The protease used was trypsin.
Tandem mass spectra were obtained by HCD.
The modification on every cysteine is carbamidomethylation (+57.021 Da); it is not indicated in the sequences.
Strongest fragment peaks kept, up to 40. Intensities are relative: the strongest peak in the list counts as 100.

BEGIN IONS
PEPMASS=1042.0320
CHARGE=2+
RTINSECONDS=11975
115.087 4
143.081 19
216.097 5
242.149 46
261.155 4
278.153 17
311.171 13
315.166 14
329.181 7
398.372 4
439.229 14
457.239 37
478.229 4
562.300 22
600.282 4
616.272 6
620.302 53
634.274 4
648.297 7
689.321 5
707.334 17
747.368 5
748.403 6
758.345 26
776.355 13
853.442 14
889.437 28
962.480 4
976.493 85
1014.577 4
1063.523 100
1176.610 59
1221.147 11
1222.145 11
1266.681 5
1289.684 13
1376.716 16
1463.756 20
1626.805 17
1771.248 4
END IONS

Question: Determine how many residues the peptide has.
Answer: 19 amino acid residues.

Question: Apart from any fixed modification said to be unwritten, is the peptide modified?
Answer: Yes, carbamylation on the N-terminus.

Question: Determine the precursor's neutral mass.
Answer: 2082.049 Da, found by subtracting 1.00728 from the m/z and multiplying the difference by 2.

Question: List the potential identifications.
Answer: [Carbamyl]-VVSQYSSLLSPMSVNAVMK (very strong)

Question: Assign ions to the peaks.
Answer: y2 (278.153) | y5 (562.300) | y7 (748.403) | y9 (976.493) | y10 (1063.523) | y11 (1176.610) | y12 (1289.684) | y13 (1376.716) | y14 (1463.756) | y15 (1626.805) | b1 (143.081) | b2 (242.149) | b3 (329.181) | b4 (457.239) | b5 (620.302) | b6 (707.334) | y18-NH3^2+ (962.480) | b3-H2O (311.171) | b4-H2O (439.229) | b6-H2O (689.321) | b7-H2O (776.355) | b8-H2O (889.437) | a1 (115.087) | internal SQ (216.097) | internal VSQ (315.166) | internal VSQY (478.229) | internal PMSVNA (600.282)

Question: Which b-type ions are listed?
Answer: b1, b2, b3, b4, b5 and b6.

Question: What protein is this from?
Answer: T-complex protein 1 subunit delta (CCT4, P50991), residues 175 to 193.